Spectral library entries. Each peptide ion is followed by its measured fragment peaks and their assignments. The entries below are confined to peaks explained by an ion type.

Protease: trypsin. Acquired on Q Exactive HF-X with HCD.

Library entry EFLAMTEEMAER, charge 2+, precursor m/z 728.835
120.082;61% [immonium F] / 175.121;48% [y1+] / 249.126;81% [a2+] / 259.111;21% [b2-H2O+] / 277.122;99% [b2+] / 372.197;60% [b3-H2O+] / 443.235;28% [b4-H2O+] / 506.244;20% [y4+] / 764.333;35% [y6+] / 865.382;100% [y7+]
996.424;97% [y8+] / 1067.461;95% [y9+] / 1180.546;37% [y10+]
Confidence: very strong, 99%

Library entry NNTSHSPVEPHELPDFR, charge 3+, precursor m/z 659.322
110.073;13% [immonium H] / 175.121;15% [y1+] / 207.127;6% [PH-CO internal] / 225.101;8% [SH internal] / 229.097;15% [b2+] / 235.122;12% [PH internal] / 322.191;100% [y2+] / 457.234;9% [y7++] / 505.763;25% [y8++] / 534.274;12% [y4+]
600.779;7% [b11++] / 641.272;13% [b6+] / 653.650;9% [p-NH3+++] / 665.303;12% [b12++] / 668.345;6% [y11++] / 689.332;9% [PVEPHE internal] / 711.864;6% [y12++] / 721.847;6% [b13++] / 776.402;18% [y6+] / 827.887;8% [b15++]
966.442;14% [b9+] / 1010.520;10% [y8+]
Confidence: very strong, 99%